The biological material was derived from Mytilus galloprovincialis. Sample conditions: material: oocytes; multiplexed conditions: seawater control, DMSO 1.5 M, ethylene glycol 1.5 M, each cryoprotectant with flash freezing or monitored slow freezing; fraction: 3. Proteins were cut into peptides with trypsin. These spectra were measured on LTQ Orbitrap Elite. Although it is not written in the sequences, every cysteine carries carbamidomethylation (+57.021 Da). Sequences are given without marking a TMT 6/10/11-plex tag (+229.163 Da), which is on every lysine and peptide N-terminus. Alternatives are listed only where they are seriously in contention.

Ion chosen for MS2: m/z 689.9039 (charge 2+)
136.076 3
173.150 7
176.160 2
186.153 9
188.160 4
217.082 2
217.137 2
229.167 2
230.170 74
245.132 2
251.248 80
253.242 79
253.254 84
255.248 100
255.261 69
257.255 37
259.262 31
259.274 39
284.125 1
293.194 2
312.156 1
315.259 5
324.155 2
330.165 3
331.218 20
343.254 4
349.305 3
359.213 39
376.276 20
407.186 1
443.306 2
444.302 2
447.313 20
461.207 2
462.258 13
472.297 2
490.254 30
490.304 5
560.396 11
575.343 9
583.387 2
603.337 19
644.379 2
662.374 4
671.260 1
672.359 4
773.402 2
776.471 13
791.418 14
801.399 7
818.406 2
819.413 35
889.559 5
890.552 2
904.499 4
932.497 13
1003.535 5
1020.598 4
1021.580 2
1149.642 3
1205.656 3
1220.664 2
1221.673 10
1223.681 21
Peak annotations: {"y1": 376.276, "y2": 447.313, "y3": 560.396, "y5": 776.471, "y6": 889.559, "y7": 1020.598, "b1": 359.213, "b2": 490.254, "b3": 603.337, "b5": 819.413, "b6": 932.497, "b7": 1003.535, "b4-H2O": 672.359, "b5-H2O": 801.399, "a1": 331.218, "a2": 462.258, "a3": 575.343, "a5": 791.418, "a6": 904.499, "int(LSE-H2O)": 312.156, "int(LSE)": 330.165, "int(MLSE)": 461.207, "cleaved tag": 230.170}
Proposed sequence: EMLSEIAK
Confidence: high
Other candidates: none in contention
PTMs: only the fixed ones
Formula: C55[13C]8H109N11[15N]2O18S
Mass error: -0.8 ppm
Matched intensity: 36%
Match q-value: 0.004
Protein: Vitellogenin domain-containing protein (MGAL_10B068583, A0A8B6DJL7)
Organism: Mytilus galloprovincialis
Observed mass: 1377.793 Da
Residues the ladder does not order: S4-E5